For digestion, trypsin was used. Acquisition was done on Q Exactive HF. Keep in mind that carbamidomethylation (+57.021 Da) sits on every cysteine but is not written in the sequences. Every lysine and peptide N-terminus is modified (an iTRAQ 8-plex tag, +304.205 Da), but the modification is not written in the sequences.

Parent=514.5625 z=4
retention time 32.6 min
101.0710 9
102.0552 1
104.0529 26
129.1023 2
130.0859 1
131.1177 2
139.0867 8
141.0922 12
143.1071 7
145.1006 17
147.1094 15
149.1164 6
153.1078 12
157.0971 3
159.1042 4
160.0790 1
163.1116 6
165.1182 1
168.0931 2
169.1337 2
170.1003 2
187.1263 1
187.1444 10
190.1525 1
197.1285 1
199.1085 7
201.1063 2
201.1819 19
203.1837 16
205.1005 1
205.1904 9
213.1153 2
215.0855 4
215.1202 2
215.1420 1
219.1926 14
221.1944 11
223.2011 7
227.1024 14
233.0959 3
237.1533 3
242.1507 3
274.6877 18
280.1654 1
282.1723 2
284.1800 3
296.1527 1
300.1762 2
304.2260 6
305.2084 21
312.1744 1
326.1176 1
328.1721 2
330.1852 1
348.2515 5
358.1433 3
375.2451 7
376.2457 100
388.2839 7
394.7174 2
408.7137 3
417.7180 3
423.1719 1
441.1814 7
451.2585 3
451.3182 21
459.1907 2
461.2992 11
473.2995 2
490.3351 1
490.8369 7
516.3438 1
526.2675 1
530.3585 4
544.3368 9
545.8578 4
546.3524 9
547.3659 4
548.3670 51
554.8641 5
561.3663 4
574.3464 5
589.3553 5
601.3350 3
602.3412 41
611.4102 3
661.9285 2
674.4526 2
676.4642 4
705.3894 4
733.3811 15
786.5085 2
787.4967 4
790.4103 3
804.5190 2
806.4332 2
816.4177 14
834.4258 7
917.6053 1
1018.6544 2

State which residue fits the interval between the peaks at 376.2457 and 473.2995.
The peaks are 97.0538 apart, matching proline (P) with residue mass 97.0528.

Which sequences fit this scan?
APEMTIQKPK [0.99]

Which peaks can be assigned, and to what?
451.3182 is y1 | 548.3670 is y2 | 274.6877 is y2++ | 490.8369 is y3++ | 554.8641 is y4++ | 611.4102 is y5++ | 661.9285 is y6++ | 376.2457 is b1 | 473.2995 is b2 | 602.3412 is b3 | 733.3811 is b4 | 834.4258 is b5 | 530.3585 is y2-H2O | 546.3524 is y4-NH3++ | 816.4177 is b5-H2O | 348.2515 is a1 | 574.3464 is a3 | 705.3894 is a4 | 806.4332 is a5 | 199.1085 is internal-PE-CO | 205.1005 is internal-MT-CO | 215.0855 is internal-MT-H2O | 227.1024 is internal-PE | 233.0959 is internal-MT | 242.1507 is internal-IQ | 358.1433 is internal-PEM | 459.1907 is internal-PEMT | 561.3663 is internal-QK | 101.0710 is immonium Q | 102.0552 is immonium E | 104.0529 is immonium M | 305.2084 is cleaved tag

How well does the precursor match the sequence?
Error -5.7 ppm vs. calculated m/z 514.5654.

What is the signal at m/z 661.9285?
The peak at m/z 661.9285 is y6++: the last 6 residues (TIQKPK), charge 2+.